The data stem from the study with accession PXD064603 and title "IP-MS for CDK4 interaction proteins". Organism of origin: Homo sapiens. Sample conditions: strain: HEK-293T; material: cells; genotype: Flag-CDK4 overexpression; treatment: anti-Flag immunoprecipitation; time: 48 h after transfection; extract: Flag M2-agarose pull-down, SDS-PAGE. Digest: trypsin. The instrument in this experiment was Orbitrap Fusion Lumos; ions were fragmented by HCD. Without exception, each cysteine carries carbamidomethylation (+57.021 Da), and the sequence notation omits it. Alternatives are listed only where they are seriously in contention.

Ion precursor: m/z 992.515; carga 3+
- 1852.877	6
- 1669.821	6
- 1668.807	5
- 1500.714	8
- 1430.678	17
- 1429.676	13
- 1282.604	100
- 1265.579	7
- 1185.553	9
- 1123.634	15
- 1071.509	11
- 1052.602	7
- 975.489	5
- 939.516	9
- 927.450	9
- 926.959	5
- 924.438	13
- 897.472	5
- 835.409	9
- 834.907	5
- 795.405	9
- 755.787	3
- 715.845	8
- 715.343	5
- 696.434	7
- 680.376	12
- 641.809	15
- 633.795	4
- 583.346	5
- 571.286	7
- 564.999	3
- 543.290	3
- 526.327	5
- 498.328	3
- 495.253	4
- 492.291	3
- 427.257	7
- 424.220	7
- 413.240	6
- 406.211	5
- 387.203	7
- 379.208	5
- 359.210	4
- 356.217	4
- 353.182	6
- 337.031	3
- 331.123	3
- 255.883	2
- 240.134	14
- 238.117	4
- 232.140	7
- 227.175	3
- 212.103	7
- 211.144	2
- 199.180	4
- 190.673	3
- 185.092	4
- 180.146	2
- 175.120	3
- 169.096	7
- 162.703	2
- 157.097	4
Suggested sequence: ILEAVGLQDIAPSPAAFPNFEDSTLFGR
Estimated probability: 0.99
Matched intensity: 84%; Backbone bonds with an ion: 22 of 27; From protein: SURP and G-patch domain-containing protein 2 (SUGP2, Q8IX01); Location: 498-525; Measured neutral mass: 2974.523 Da; Order not shown by the fragments: Q8-D9, P12-S13, P14-A15, S23-T24
Fragment ions: 175.120 = y1, 232.140 = y2, 379.208 = y3, 492.291 = y4, 680.376 = y6, 795.405 = y7, 924.438 = y8, 1071.509 = y9, 1185.553 = y10, 1282.604 = y11, 641.809 = y11^2+, 1429.676 = y12, 715.343 = y12^2+, 1500.714 = y13, 1668.807 = y15, 834.907 = y15^2+, 1852.877 = y17, 926.959 = y17^2+, 227.175 = b2, 356.217 = b3, 427.257 = b4, 526.327 = b5, 583.346 = b6, 696.434 = b7, 939.516 = b9, 1052.602 = b10, 1123.634 = b11, 1265.579 = y11-NH3, 199.180 = a2, 498.328 = a5, 157.097 = int VG, 169.096 = int AP, 185.092 = int PS, 212.103 = int PN, 240.134 = int PAA, 353.182 = int APSP, 387.203 = int PAAF, 413.240 = int LEAV, 424.220 = int PSPAA, 571.286 = int PSPAAF, 835.409 = y15^2+ M+1, 1430.678 = y12 M+1, 1669.821 = y15 M+1